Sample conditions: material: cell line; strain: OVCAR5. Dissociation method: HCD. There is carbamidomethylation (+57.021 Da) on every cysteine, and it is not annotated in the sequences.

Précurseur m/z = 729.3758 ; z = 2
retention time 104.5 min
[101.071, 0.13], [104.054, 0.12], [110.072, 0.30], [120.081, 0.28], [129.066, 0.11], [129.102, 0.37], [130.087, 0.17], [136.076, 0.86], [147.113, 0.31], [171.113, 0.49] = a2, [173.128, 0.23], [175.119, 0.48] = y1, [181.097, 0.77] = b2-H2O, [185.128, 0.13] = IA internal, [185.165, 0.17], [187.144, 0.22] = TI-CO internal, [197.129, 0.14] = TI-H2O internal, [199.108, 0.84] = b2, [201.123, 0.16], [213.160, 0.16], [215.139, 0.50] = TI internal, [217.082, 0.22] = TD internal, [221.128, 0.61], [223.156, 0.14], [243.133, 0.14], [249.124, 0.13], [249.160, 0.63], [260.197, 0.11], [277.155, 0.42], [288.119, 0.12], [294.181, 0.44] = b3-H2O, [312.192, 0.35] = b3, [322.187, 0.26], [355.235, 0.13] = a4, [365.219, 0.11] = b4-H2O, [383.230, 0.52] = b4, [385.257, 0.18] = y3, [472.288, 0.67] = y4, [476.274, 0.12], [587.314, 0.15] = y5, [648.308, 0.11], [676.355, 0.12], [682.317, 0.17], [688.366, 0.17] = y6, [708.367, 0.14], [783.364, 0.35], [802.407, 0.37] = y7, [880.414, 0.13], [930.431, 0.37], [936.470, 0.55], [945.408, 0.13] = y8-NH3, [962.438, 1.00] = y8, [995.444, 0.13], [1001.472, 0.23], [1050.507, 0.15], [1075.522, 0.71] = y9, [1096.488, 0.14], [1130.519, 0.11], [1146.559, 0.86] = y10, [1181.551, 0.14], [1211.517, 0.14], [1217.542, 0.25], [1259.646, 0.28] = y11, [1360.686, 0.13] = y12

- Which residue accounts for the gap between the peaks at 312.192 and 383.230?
  The spacing of 71.038 matches alanine (A), whose residue mass is 71.037.

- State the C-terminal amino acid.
  Arginine, R.

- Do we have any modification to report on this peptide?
  Nope.

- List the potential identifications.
  PTIALCNTDSPLR (high)
Probably co-isolated: EISEAFTSTGFDR, charge 2, m/z 730.34; its peaks: b2 243.133, y6 682.317, y7 783.364, y8 930.431, y9 1001.472, y10 1130.519, y11 1217.542